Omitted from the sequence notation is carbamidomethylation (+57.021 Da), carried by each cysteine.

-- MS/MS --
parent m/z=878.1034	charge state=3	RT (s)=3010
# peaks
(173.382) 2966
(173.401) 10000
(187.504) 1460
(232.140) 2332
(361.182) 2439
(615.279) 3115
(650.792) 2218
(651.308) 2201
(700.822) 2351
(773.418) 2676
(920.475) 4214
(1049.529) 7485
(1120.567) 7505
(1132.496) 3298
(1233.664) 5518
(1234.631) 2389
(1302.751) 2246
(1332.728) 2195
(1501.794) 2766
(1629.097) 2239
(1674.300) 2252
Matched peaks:
- 232.140: y(2) +GR
- 361.182: y(3) +E
- 773.418: y(7)
- 920.475: y(8) +F
- 1049.529: y(9) +E
- 1120.567: y(10) +A
- 1233.664: y(11) +L
- 1332.728: y(12) +V
- 1132.496: b(12)
Call: MADVASADSVANPAVLAEFEALVEGR, 90%
PTMs: none; Calculated mass: 2631.2850 Da; Precursor error: +1.3 ppm; Matched intensity: 51%; Measured neutral mass: 2631.288 Da; Order not fixed by the main ion series: M1-N12, P13-A14, E20-V23, G25-R26

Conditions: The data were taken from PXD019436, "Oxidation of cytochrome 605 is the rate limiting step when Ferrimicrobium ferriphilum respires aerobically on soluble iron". The sample material stems from Ferrimicrobium acidiphilum DSM 19497. Sample details: run type: fraction series; strain: DSM 19497; material: cells; fraction: basic reverse phase fraction 11. Cleavage enzyme: trypsin. Acquisition: HCD on Orbitrap Fusion.